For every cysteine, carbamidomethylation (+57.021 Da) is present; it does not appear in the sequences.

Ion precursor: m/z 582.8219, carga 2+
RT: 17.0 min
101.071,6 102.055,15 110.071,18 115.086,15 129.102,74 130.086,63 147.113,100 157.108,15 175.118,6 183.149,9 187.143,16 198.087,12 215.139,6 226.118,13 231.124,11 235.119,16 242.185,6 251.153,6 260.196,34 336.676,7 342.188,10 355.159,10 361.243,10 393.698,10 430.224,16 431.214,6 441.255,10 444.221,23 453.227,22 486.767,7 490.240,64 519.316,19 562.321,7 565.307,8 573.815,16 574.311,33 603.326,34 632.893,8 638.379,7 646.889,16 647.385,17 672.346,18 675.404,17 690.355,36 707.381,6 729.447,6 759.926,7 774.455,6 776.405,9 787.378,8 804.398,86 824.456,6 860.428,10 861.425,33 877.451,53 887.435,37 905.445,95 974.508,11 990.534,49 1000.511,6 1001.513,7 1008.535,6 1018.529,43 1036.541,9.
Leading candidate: RFADLSNTLK
Probability: 0.99
Elemental formula: C51H85N15O16; Matched intensity: 73%; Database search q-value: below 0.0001; Residues the ladder does not order: F2-D4
Ion assignments: 147.113 is y1, 905.445 is b8, 804.398 is b7, 129.102 is y1-H2O, 490.240 is b4, 130.086 is y1-NH3, 877.451 is a8, 990.534 is a9, 1018.529 is b9, 887.435 is b8-H2O, 690.355 is b6, 603.326 is b5, 260.196 is y2, 574.311 is precursor-NH3^2, 444.221 is b8-H2O^2, 453.227 is b8^2, 672.346 is b6-H2O, 675.404 is y6, 573.815 is precursor-H2O^2, 187.143 is int TL-CO, 361.243 is y3, 393.698 is b7-H2O^2, 776.405 is a7, 787.378 is b7-NH3, 1001.513 is b9-NH3, 562.321 is y5, 336.676 is b6-H2O^2, 215.139 is int TL, 1008.535 is y9, 242.185 is y2-H2O, 1000.511 is b9-H2O

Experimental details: The protease used was trypsin. The instrument was Orbitrap Exploris 480.